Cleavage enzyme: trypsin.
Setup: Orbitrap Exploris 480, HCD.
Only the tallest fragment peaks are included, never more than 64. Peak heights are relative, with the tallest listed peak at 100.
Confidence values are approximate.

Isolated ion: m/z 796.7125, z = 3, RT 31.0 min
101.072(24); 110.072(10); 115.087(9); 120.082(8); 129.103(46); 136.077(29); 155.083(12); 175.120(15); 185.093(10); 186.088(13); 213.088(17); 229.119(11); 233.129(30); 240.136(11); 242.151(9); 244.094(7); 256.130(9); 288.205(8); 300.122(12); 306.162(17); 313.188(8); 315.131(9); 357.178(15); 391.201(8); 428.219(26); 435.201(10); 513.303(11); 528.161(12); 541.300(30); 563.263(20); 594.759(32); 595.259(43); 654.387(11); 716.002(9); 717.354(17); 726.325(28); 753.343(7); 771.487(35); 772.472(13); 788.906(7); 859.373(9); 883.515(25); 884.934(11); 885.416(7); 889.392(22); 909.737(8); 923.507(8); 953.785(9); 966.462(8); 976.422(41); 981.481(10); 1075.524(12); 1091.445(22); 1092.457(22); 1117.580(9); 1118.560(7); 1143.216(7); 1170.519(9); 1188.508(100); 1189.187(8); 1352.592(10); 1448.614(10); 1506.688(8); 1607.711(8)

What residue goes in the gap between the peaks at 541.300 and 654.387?
The two peaks differ by 113.087; this matches leucine or isoleucine (L/I), residue mass 113.084.

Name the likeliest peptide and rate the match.
LDQALLQTGPYPDSYYQEMR (99%)

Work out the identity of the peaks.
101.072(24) [imm. Q]; 110.072(10) [?]; 115.087(9) [?]; 120.082(8) [?]; 129.103(46) [?]; 136.077(29) [imm. Y]; 155.083(12) [internal-GP]; 175.120(15) [y1]; 185.093(10) [internal-PD-CO]; 186.088(13) [?]; 213.088(17) [internal-PD]; 229.119(11) [b2]; 233.129(30) [?]; 240.136(11) [?]; 242.151(9) [internal-LQ]; 244.094(7) [internal-DQ]; 256.130(9) [internal-TGP]; 288.205(8) [?]; 300.122(12) [internal-PDS]; 306.162(17) [y2]; 313.188(8) [internal-QAL]; 315.131(9) [internal-DQA]; 357.178(15) [b3]; 391.201(8) [?]; 428.219(26) [b4]; 435.201(10) [y3]; 513.303(11) [a5]; 528.161(12) [?]; 541.300(30) [b5]; 563.263(20) [y4]; 594.759(32) [y9++]; 595.259(43) [y9++ iso1]; 654.387(11) [b6]; 716.002(9) [?]; 717.354(17) [?]; 726.325(28) [y5]; 753.343(7) [?]; 771.487(35) [?]; 772.472(13) [?]; 788.906(7) [?]; 859.373(9) [y14-NH3++]; 883.515(25) [?]; 884.934(11) [?]; 885.416(7) [?]; 889.392(22) [y6]; 909.737(8) [?]; 923.507(8) [?]; 953.785(9) [?]; 966.462(8) [?]; 976.422(41) [y7]; 981.481(10) [?]; 1075.524(12) [?]; 1091.445(22) [y8]; 1092.457(22) [y8 iso1]; 1117.580(9) [?]; 1118.560(7) [?]; 1143.216(7) [?]; 1170.519(9) [?]; 1188.508(100) [y9]; 1189.187(8) [?]; 1352.592(10) [?]; 1448.614(10) [y11]; 1506.688(8) [?]; 1607.711(8) [?]